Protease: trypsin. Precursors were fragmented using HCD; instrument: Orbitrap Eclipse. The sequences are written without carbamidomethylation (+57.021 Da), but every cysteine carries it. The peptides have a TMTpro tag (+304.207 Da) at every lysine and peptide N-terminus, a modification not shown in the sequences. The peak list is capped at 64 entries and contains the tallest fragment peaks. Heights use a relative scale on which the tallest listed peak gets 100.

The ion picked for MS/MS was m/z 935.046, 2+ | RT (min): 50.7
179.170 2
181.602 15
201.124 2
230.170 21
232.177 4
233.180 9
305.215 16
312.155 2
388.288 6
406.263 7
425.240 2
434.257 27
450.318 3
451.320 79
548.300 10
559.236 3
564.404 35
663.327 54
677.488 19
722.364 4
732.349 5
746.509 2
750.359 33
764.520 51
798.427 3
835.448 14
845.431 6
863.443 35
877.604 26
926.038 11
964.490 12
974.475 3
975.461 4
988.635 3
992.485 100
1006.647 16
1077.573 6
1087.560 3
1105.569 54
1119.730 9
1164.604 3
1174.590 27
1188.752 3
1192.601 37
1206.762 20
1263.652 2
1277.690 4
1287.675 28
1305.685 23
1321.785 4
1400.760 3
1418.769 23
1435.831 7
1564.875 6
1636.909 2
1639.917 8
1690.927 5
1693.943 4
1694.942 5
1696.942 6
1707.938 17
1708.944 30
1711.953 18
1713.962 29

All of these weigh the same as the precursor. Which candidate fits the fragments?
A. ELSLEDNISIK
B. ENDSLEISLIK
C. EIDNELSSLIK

(B)
The counts of b and y ions that match are 8 for A, 20 for B and 10 for C.

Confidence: 0.99
Assignments:
- b6+, 992.485
- y1+, 451.320
- b7+, 1105.569
- b3+, 663.327
- y4+, 764.520
- b8+, 1192.601
- b5+, 863.443
- y2+, 564.404
- b4+, 750.359
- b9-H2O+, 1287.675
- b8-H2O+, 1174.590
- b1+, 434.257
- y5+, 877.604
- b9+, 1305.685
- b10+, 1418.769
- y8+, 1206.762
- y3+, 677.488
- y6+, 1006.647
- intact tag, 305.215
- a5+, 835.448
- a6+, 964.490
- parent-H2O++, 926.038
- b2+, 548.300
- y7+, 1119.730
- a1+, 406.263
- y10+, 1435.831
- a7+, 1077.573
- b5-H2O+, 845.431
- b4-H2O+, 732.349
- a9+, 1277.690
- b6-NH3+, 975.461
- y9+, 1321.785
- a4+, 722.364
- y6-H2O+, 988.635
- a8+, 1164.604
- b6-H2O+, 974.475
- b7-H2O+, 1087.560
- y8-H2O+, 1188.752
- b10-H2O+, 1400.760
- internal SL, 201.124
- y4-H2O+, 746.509